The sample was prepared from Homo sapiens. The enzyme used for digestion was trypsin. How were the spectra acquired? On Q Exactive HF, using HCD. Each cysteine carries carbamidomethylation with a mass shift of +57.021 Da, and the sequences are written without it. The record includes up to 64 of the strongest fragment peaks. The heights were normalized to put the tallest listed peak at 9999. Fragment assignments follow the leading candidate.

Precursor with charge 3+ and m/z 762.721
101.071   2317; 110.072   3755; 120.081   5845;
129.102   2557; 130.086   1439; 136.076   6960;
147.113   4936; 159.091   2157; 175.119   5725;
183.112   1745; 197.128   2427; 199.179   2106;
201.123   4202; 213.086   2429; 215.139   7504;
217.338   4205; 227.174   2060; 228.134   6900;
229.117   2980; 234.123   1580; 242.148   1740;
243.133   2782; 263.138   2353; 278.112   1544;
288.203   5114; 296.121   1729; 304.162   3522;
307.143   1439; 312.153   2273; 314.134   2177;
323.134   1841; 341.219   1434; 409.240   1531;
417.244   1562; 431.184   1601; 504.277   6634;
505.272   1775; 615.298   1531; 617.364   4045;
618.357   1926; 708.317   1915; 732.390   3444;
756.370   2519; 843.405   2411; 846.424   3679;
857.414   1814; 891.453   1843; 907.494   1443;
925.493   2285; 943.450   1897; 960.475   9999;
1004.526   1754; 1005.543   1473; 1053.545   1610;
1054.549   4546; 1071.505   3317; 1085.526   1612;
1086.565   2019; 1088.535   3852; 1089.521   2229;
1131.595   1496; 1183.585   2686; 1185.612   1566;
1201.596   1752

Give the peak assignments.
immonium Q 101.071, y1 175.119, a2 215.139, b2 243.133, y2 288.203, int. PDT-H2O 296.121, b3-H2O 312.153, int. PDT 314.134, y3 417.244, y4 504.277, y5 617.364, y6 732.390, y7 846.424, b8 857.414, y8-NH3 943.450, y8 960.475, y9-NH3 1071.505, b10 1085.526, y9 1088.535, y10-H2O 1183.585, y10 1201.596

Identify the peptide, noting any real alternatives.
  EISPDTTLLDLQNNDISELR	99%